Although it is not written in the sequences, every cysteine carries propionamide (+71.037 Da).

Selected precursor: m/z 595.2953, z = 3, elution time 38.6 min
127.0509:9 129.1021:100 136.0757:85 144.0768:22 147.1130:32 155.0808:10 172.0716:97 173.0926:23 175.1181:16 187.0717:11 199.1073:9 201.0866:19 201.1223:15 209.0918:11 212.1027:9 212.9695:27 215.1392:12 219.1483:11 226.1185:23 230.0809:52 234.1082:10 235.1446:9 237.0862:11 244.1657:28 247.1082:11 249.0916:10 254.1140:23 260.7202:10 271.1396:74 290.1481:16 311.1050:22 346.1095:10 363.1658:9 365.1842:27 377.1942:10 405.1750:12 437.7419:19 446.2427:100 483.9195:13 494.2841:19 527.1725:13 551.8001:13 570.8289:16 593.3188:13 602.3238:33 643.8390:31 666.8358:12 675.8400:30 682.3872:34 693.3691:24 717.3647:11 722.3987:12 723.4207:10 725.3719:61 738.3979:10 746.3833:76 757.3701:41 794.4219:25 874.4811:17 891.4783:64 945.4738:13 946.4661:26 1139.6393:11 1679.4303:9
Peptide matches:
  NGVYM[Oxidation]TDIKPQGVAM[Oxidation]K (confidence 0.99)
Mods: oxidation on M5 and oxidation on M15
Elemental formula: C76H126N20O25S2
Mass error: -0.2 ppm
Backbone bonds with an ion: 10 of 15
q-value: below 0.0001
Precursor neutral mass: 1782.864 Da
Order not fixed by the main ion series: N1-G2, P10-V13, A14-M15
What each peak is: 129.1021: y1-H2O, 136.0757: imm(Y), 144.0768: a2, 147.1130: y1, 172.0716: b2, 254.1140: b3-NH3, 271.1396: b3, 365.1842: y3, 437.7419: y8++, 446.2427: y4-H2O, 494.2841: y9++, 551.8001: y10++, 593.3188: y11-H2O++, 602.3238: y11++, 643.8390: y12-CH4SO++, 666.8358: y12-H2O++, 675.8400: y12++, 682.3872: y7-CH4SO, 725.3719: y13-CH4SO++, 746.3833: y7, 757.3701: y13++, 874.4811: y8, 1139.6393: y11-CH4SO

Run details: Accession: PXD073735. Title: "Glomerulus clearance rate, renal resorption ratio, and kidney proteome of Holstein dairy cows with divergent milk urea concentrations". The sample comes from Bos taurus. Digestion protease: trypsin. The peptides were measured on Q Exactive HF.